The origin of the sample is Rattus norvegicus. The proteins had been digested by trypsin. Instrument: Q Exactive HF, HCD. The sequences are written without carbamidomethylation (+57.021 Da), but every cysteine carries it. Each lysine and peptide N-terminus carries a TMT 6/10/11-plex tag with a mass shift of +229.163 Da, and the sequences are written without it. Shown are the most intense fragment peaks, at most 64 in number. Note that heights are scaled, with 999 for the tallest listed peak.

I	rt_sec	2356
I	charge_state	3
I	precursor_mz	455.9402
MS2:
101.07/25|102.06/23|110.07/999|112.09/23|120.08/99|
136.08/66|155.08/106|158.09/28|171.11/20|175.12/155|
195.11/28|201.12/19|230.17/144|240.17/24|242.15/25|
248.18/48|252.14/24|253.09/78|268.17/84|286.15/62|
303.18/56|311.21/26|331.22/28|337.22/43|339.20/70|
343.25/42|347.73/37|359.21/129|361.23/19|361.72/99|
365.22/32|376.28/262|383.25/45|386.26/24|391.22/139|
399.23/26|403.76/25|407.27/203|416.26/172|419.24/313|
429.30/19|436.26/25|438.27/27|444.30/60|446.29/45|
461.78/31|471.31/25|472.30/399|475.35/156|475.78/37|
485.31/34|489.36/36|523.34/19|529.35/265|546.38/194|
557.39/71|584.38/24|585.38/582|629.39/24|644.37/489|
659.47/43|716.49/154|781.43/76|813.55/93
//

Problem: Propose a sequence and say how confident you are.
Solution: {"ELLHDIIQR": "near certain, 99%"}

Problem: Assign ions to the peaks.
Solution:
110.07 Imm-H
585.38 b(3)+
644.37 y(5)+
472.30 b(2)+
419.24 b(5)++
529.35 y(4)+
416.26 y(3)+
175.12 y(1)+
230.17 intact tag
391.22 y(6)++
359.21 b(1)+
361.72 b(4)++
253.09 int HD
781.43 y(6)+
557.39 a(3)+
286.15 y(2)-NH3+
444.30 a(2)+
303.18 y(2)+
475.78 b(6)++
158.09 y(1)-NH3+
331.22 a(1)+
399.23 y(3)-NH3+
101.07 Imm-Q
242.15 int IQ
102.06 Imm-E
112.09 Imm-R-NH3

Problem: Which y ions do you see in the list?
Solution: y1, y2, y3, y4, y5 and y6.

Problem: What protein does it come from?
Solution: Tumor necrosis factor alpha-induced protein 8 (Tnfaip8, D4A9G3), residues 151 to 159.

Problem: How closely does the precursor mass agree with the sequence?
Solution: By calculation the m/z is 455.9399, which means an error of +0.6 ppm.